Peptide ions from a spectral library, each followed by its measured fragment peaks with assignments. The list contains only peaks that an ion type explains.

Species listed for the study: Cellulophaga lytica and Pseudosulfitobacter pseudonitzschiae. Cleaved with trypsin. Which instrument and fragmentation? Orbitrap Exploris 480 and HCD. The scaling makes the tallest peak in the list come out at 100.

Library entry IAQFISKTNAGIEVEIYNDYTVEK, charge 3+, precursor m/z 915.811
101.071 27 imm. Q
120.081 12 imm. F
129.102 27 y1-H2O
136.076 50 imm. Y
147.113 16 y1
157.134 16 a2
185.129 23 b2
201.124 16 int(IS)
229.119 25 int(EV)
258.146 14 y2-H2O
276.160 14 y2
313.188 47 b3
358.161 17 int(EVE)
375.223 19 y3
432.260 12 a4
460.257 38 b4
476.272 31 y4
566.310 14 b11++
573.344 24 b5
622.852 18 b12++
639.342 23 y5
687.377 24 b13++
687.876 33 b13++ iso1
754.363 19 y6
801.421 30 b15++
868.405 58 y7
1031.469 100 y8
1126.552 11 y9-H2O
1131.611 36 b11
1135.062 93 y20-NH3++
1143.599 11 y20++
1144.562 65 y9
1244.688 16 b12
1273.602 56 y10
1372.652 22 y11
1501.704 13 y12
Est. probability: 0.99